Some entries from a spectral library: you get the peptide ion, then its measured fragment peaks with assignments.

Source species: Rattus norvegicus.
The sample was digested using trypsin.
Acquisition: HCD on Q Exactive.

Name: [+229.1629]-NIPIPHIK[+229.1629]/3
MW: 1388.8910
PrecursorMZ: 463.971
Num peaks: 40
107.029 4
110.071 20 Imm-H
147.004 4
166.061 6
207.124 14 int PH-CO
230.170 15 tag ion
235.118 34 int PH
313.713 31 y3++
318.705 6
323.242 4
344.213 28 b1
348.749 4
362.238 7 y4++
376.275 50 y1
400.409 5
400.439 5
400.595 6
400.627 9
400.656 9
400.677 14
400.704 25
400.729 15
400.767 5
400.790 5
400.825 5
429.302 9 a2
429.785 4
457.297 100 b2
489.360 63 y2
516.799 4
554.350 15 b3
626.417 20 y3
639.439 7 a4
667.433 32 b4
723.470 16 y4
917.866 4
1018.047 4
1130.959 4
1144.430 4
1336.684 5
Match confidence: 99%

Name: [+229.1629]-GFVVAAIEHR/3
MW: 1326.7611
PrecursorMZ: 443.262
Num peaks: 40
110.072 20 Imm-H
115.087 5
116.071 3
155.093 5
156.077 3
156.593 3 y2++
157.134 10
158.092 5 y1-NH3
175.119 37 y1
212.109 3 y3-H2O++
221.103 5
230.170 6 tag ion
249.098 9 int EH-H2O
252.146 7
267.108 6 int EH
277.141 3
277.656 7 y4++
287.191 19 b1
294.167 4 y2-H2O
295.151 7 y2-NH3
312.178 51 y2
400.074 3
406.183 5
406.265 28 a2
423.210 4 y3-H2O
424.194 3 y3-NH3
434.260 89 b2
441.220 27 y3
505.334 32 a3
533.329 100 b3
554.305 22 y4
604.401 6 a4
608.313 3 y5-NH3
625.341 35 y5
632.397 45 b4
679.354 3 y6-NH3
696.379 37 y6
703.434 20 b5
774.472 9 b6
795.444 4 y7
Match confidence: 99%

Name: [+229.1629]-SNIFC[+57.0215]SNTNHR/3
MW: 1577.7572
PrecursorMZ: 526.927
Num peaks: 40
103.054 4
110.071 9 Imm-H
116.017 2
120.081 100 Imm-F
133.043 19 Imm-C(cam)
157.061 2
158.092 3 y1-NH3
165.102 4
175.119 19 y1
230.170 4 tag ion
250.157 3
252.109 2 int NH
252.145 3
258.671 2
295.151 4 y2-NH3
312.177 7 y2
317.202 9 b1
403.250 8 a2
409.193 3 y3-NH3
413.234 3 b2-H2O
426.220 7 y3
431.245 77 b2
510.242 2 y4-NH3
516.334 38 a3
544.329 59 b3
607.258 2
624.284 4 y5-NH3
641.310 10 y5
663.402 4 a4
691.397 18 b4
710.332 2 y6-H2O
711.316 7 y6-NH3
728.342 21 y6
760.417 4
823.431 2 a5
851.429 2 b5
870.363 2 y7-H2O
871.347 8 y7-NH3
888.373 20 y7
1035.440 4 y8
Match confidence: 99%